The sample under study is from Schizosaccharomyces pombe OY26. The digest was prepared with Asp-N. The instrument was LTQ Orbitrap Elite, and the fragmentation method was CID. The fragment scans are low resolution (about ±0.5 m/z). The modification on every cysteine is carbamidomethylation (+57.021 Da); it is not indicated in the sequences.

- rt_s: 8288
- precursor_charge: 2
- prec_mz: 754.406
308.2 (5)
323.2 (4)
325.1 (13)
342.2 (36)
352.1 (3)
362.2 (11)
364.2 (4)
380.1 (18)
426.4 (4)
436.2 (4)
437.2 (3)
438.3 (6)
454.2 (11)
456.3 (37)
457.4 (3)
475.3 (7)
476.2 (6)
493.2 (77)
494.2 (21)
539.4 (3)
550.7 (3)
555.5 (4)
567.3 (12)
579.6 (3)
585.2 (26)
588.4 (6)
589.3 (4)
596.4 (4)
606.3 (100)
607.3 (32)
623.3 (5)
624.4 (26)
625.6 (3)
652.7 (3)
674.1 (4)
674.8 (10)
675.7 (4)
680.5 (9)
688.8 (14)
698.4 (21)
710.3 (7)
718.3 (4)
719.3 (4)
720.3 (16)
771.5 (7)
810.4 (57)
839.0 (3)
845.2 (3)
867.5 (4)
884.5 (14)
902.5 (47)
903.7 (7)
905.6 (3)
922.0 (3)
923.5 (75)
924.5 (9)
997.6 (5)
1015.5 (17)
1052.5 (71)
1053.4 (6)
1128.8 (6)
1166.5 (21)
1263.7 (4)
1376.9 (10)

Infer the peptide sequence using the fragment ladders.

Precursor neutral mass is 1506.797 Da (m/z 754.406, charge state 2+).

Series: y; read from: C-terminus; start: water plus a proton (19.018):
y? 342.2: +323.2 = a gap consistent with C(+57.02) + Y, or H + W
y? 456.3: +114.1 = N
y? 585.2: +128.9 = E
y? 698.4: +113.2 = L/I
y? 902.5: +204.1 = a gap consistent with F + G, or G + M(+15.99)
y? 1015.5: +113.0 = L/I
y? 1128.8: +113.3 = L/I
Beyond the last y ion, up to the whole peptide (MH+): 379.0 = a gap that this step does not resolve

Beginning at a proton (1.007), read the b ions from the N-terminus:
b? 380.1: +379.1 = a gap that this step does not resolve
b? 493.2: +113.1 = L/I
b? 606.3: +113.1 = L/I
b? 810.4: +204.1 = a gap consistent with F + G, or G + M(+15.99)
b? 923.5: +113.1 = L/I
b? 1052.5: +129.0 = E
b? 1166.5: +114.0 = N
b? 1263.7: +97.2 = P
b? 1376.9: +113.2 = L/I
(MH+ - H2O) less the final b ion: 112.9 = L/I

From these steps alone: (379.1 Da)LL(204.1 Da)LENPLL. Read L as L or I.

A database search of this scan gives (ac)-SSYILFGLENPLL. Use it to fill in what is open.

(ac)-SSY accounts for the 379.1 gap (calc. 379.138).
FG accounts for the 204.1 gap (calc. 204.090).
The whole peptide comes to 1506.797 Da, against 1506.797 measured.

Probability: 0.98
Fragment matches: 325.1 (y3-NH3+) | 342.2 (y3+) | 352.1 (a3+) | 362.2 (b3-H2O+) | 380.1 (b3+) | 438.3 (y4-H2O+) | 456.3 (y4+) | 457.4 (y4+ 13C) | 475.3 (b4-H2O+) | 493.2 (b4+) | 494.2 (b4+ 13C) | 567.3 (y5-H2O+) | 585.2 (y5+) | 588.4 (b5-H2O+) | 606.3 (b5+) | 607.3 (b5+ 13C) | 698.4 (y6+) | 810.4 (b7+) | 884.5 (y8-H2O+) | 902.5 (y8+) | 905.6 (b8-H2O+) | 923.5 (b8+) | 924.5 (b8+ 13C) | 997.6 (y9-H2O+) | 1015.5 (y9+) | 1052.5 (b9+) | 1053.4 (b9+ 13C) | 1128.8 (y10+) | 1166.5 (b10+) | 1263.7 (b11+) | 1376.9 (b12+)